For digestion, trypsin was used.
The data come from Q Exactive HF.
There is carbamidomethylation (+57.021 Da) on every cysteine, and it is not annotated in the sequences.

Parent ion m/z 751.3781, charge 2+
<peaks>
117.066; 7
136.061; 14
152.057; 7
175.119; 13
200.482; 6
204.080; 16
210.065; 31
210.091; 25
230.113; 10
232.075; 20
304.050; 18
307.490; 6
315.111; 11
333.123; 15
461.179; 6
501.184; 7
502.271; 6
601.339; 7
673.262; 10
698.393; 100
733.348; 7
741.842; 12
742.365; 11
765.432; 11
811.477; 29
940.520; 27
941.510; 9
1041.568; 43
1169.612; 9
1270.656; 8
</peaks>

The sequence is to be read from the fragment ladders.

Taking the precursor at m/z 751.3781 with its charge of 2+, we get a neutral mass of 1500.742 Da.

Series: y; read from: C-terminus; start: water plus a proton (19.018):
y1 175.119: +156.101 = R
y(n) 502.271: +327.152 = residues not identified by this step
y(n) 601.339: +99.068 = V
y(n) 698.393: +97.054 = P
y(n) 811.477: +113.084 = L/I
y(n) 940.520: +129.043 = E
y(n) 1041.568: +101.048 = T
End of the y ladder to MH+: 460.18 = residues not identified by this step

Reading from the N-terminal end, the b series starts at a proton (1.007):
b2 232.075: +231.068 = possibly A + C(+57.02)
b3 333.123: +101.048 = T
b4 461.179: +128.056 = Q

Combined: (231.068 Da)TQTELPV(327.152 Da)R. These steps give only the mass of each gap. Read L as L or I.

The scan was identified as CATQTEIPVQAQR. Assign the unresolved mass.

C[+57.0215]A accounts for the 231.068 gap (calc. 231.068).
QAQ accounts for the 327.152 gap (calc. 327.154).
Whole peptide: calculated 1500.735 Da, measured 1500.742.

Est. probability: 99%
Annotation:
175.119	y1
204.080	a2
230.113	internal TQ
232.075	b2
315.111	b3-H2O
333.123	b3
461.179	b4
502.271	y4
601.339	y5
673.262	b6-H2O
698.393	y6
742.365	precursor-H2O++
811.477	y7
940.520	y8
1041.568	y9